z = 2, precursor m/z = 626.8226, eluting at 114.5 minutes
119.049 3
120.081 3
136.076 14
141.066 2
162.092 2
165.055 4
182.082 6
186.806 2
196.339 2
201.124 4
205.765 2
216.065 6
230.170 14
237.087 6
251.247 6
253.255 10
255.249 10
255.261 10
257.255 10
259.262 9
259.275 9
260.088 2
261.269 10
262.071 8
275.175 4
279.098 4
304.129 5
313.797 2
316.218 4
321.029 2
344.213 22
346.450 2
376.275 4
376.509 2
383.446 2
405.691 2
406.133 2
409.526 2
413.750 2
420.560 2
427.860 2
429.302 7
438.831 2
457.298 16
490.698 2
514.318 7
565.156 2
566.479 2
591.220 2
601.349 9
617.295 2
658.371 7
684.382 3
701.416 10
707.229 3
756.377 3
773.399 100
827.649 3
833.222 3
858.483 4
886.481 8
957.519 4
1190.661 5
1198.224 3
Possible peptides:
1. [TMT6plex]-NIGSGDIANY, probability 99%
Modified residues: a TMT 6/10/11-plex tag on the N-terminus | Chemical formula: C51[13C]4H86N13[15N]O19 | Calculated monoisotopic mass: 1251.6298 Da | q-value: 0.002 | Source protein: Hemicentin (MGAL_10B047027, A0A8B6FU41) | Position in protein: 2017-2026 | Species: Mytilus galloprovincialis | Precursor neutral mass: 1251.631 Da | Residues whose order the peaks leave open: none
Peak labels: 136.076 immonium Y, 182.082 y1, 230.170 tag ion, 260.088 SGD internal, 279.098 y2-NH3, 316.218 a1, 344.213 b1, 429.302 a2, 457.298 b2, 514.318 b3, 601.349 b4, 658.371 b5, 756.377 b6-NH3, 773.399 b6, 858.483 a7, 886.481 b7, 957.519 b8

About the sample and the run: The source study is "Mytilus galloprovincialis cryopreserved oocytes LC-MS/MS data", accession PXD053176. The specimen is from Mytilus galloprovincialis. Sample details: material: oocytes; multiplexed conditions: seawater control, DMSO 1.5 M, ethylene glycol 1.5 M, each cryoprotectant with flash freezing or monitored slow freezing; fraction: 2. Digestion: trypsin. Instrument of acquisition: LTQ Orbitrap Elite.